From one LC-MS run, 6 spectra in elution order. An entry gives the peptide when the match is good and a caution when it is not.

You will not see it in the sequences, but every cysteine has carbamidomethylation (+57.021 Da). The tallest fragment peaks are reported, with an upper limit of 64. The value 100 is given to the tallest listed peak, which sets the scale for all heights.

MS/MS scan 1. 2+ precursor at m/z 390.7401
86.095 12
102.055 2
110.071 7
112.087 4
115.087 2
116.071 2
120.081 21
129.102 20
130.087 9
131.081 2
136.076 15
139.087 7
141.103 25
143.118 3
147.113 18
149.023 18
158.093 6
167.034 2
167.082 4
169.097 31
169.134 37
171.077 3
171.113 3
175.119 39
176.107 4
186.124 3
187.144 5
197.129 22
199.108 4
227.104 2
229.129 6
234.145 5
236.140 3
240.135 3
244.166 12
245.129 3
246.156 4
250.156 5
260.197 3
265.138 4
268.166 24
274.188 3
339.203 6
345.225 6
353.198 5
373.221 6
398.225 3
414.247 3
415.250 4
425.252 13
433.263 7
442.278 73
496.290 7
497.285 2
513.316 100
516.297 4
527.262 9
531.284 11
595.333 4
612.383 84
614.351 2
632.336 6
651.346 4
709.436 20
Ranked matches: none found
Measured neutral mass: 779.466 Da

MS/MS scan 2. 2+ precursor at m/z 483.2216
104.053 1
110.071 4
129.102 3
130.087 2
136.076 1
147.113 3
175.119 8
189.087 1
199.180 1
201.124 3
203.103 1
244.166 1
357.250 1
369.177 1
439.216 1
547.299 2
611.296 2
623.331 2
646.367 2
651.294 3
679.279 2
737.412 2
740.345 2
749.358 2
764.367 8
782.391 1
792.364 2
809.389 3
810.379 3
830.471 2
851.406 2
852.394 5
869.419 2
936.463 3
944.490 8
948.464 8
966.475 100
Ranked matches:
1) DTSDAGLMR	low, 60%
Measured neutral mass: 964.429 Da
Ions assigned: M immonium at 104.053; y(1) at 175.119; a(2) at 189.087; y(5) at 547.299; y(7) at 749.358

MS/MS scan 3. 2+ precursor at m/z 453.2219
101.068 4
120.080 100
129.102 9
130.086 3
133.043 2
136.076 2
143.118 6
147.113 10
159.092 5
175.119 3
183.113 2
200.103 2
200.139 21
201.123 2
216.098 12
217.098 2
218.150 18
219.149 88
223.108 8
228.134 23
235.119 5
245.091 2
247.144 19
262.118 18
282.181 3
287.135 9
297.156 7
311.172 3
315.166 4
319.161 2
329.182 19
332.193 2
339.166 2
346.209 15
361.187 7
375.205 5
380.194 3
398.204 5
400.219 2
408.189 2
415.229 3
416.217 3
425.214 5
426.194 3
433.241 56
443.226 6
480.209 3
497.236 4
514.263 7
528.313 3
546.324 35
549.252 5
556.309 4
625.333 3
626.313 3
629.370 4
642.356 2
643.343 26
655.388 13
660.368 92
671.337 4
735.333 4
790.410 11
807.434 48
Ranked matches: no confident match
Measured neutral mass: 904.429 Da
Some peaks fit a peptide that may have been co-isolated: VFNLSQAK, 2+, precursor 453.76. Ions: y(1) at 147.113; y(2) at 218.150; b(2) at 247.144; y(3) at 346.209; b(3) at 361.187; y(4) at 433.241; y(5) at 546.324; y(6) at 660.368; y(7) at 807.434

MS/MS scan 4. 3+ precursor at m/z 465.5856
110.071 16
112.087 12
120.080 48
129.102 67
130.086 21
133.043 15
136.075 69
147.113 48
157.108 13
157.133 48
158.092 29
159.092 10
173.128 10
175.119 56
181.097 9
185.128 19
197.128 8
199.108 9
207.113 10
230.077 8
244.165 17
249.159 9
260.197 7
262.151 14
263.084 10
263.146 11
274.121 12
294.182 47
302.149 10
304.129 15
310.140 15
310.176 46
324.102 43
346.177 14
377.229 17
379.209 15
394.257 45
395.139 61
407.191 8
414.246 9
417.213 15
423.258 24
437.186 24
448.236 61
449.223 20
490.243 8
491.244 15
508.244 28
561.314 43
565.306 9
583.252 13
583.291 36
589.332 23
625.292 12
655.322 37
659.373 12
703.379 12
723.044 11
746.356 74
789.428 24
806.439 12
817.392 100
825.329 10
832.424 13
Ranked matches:
1) KIKDEGYLWSR	fairly high, 85%
Mass error: -0.3 ppm; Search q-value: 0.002; Measured neutral mass: 1393.735 Da; Residues whose order the peaks leave open: K1-Y7
Ions assigned: R-NH3 immonium at 112.087; Y immonium at 136.075; y(1)-H2O at 157.108; y(1)-NH3 at 158.092; W immonium at 159.092; y(1) at 175.119; y(2) at 262.151; y(3) at 448.236; y(4) at 561.314

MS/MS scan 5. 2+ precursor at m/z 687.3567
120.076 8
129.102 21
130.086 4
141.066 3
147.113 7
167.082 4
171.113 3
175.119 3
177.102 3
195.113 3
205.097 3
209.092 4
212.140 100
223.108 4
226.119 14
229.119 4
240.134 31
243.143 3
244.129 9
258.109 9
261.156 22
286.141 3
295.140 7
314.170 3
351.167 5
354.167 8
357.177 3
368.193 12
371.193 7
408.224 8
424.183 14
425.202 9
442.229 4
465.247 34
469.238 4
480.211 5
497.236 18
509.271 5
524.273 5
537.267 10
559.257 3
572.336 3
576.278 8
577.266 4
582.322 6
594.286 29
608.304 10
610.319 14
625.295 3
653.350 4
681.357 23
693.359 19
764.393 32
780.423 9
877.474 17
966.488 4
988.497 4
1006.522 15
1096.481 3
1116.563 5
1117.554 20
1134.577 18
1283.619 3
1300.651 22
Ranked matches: no reliable match
Measured neutral mass: 1372.699 Da

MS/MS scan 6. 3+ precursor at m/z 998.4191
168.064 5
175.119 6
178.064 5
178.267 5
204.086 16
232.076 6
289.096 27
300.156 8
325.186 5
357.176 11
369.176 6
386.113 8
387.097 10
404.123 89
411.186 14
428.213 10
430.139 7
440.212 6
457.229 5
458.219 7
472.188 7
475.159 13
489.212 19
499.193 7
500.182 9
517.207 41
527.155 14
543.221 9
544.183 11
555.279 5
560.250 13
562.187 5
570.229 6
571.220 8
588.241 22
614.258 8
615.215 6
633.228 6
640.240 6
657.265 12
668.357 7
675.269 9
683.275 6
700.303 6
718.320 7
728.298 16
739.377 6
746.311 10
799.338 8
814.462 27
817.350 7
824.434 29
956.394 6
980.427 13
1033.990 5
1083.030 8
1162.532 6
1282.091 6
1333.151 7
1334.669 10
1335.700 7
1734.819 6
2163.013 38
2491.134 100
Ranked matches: unknown
Measured neutral mass: 2992.235 Da

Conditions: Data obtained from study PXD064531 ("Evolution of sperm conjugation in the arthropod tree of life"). Conditions of this sample: organism: Cuerna striata; material: spermatostyles (pooled from several males); extract: SDS-PAGE gel slice, in-gel tryptic digest; fraction: gel slice 2. Protein digestion was performed with trypsin. Spectra from Orbitrap Fusion Lumos.